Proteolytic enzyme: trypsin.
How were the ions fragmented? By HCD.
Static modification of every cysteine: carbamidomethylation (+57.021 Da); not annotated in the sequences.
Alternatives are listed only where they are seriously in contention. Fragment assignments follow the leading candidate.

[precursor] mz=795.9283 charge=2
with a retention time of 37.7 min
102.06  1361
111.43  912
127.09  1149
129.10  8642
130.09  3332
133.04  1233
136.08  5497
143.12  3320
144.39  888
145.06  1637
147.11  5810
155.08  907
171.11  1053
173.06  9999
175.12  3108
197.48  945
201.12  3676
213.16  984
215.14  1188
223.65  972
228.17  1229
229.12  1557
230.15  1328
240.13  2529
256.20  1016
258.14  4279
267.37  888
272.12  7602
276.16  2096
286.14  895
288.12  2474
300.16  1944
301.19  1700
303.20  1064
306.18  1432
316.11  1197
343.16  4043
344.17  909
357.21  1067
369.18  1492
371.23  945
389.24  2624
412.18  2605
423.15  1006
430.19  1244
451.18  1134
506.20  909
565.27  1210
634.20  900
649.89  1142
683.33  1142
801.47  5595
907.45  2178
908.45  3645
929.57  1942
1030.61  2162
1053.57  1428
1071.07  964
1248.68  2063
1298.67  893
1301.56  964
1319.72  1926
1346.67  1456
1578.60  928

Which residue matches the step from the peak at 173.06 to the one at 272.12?
The distance between the peaks is 99.06, which fits the residue mass of valine (V), 99.07.

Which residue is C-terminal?
Lysine (K).

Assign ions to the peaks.
y1 +K 147.11
y2 +E 276.16
y3 +I 389.24
y7 801.47
y8 +K 929.57
y9 +T 1030.61
y11 +SM 1248.68
y12 +A 1319.72
b1 +(+43.01)-Q(+0.98) 173.06
b2 +V 272.12
b3 +A 343.16
b4 +S 430.19
y1-H2O 129.10
y1-NH3 130.09
y2-H2O 258.14
y3-H2O 371.23
b4-H2O 412.18
b12-NH3 1298.67
a1 145.06
internal-VA-CO 143.12
internal-VA 171.11
internal-TI 215.14
internal-TK 230.15
internal-PTT 300.16
immonium E 102.06

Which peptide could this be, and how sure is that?
(+43.01)-Q(+0.98)VASMTKPTTIIEK
Estimated confidence: very strong

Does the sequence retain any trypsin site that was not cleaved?
No, none.